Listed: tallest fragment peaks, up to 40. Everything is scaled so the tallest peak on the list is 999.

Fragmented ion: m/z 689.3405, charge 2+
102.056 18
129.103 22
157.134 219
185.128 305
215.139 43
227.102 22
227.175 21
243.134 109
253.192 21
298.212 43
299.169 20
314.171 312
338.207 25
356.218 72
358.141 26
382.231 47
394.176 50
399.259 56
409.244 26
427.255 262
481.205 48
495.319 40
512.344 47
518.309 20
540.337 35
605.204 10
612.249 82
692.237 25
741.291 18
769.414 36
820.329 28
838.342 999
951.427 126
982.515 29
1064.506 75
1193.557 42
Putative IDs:
1) ALELLPEMSC[Carbamidomethyl]SK - 0.99
Calculated mass: 1376.6680 Da
Error: -1.1 ppm
Share of listed intensity explained: 92%
Backbone bonds with an ion: 8 of 11
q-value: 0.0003
Source protein: T-complex protein 1 subunit theta (NEMVEDRAFT_v1g244189, A7SBU6)
Location: 138-149
Precursor neutral mass: 1376.666 Da
Order not shown by the fragments: A1-L2, C10-K12
Peak labels:
102.056 18 E immonium
129.103 22 y1-H2O
157.134 219 a2
185.128 305 b2
215.139 43 internal LE-CO
227.102 22 internal PE
227.175 21 internal LL
243.134 109 internal LE
253.192 21 ?
298.212 43 ?
299.169 20 ?
314.171 312 b3
338.207 25 internal LEL-H2O
356.218 72 internal LEL
358.141 26 internal PEM
382.231 47 ?
394.176 50 y3
399.259 56 a4
409.244 26 b4-H2O
427.255 262 b4
481.205 48 y4
495.319 40 ?
512.344 47 a5
518.309 20 ?
540.337 35 b5
605.204 10 internal PEMSC[Carbamidomethyl]
612.249 82 y5
692.237 25 internal PEMSC[Carbamidomethyl]S
741.291 18 y6
769.414 36 ?
820.329 28 y7-H2O
838.342 999 y7
951.427 126 y8
982.515 29 ?
1064.506 75 y9
1193.557 42 y10

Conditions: The analysed material came from Nematostella vectensis. Digestion of the proteins employed trypsin. These spectra were measured on Q Exactive. Processing: isotope clusters collapsed and converted to charge 1; other peaks left as measured.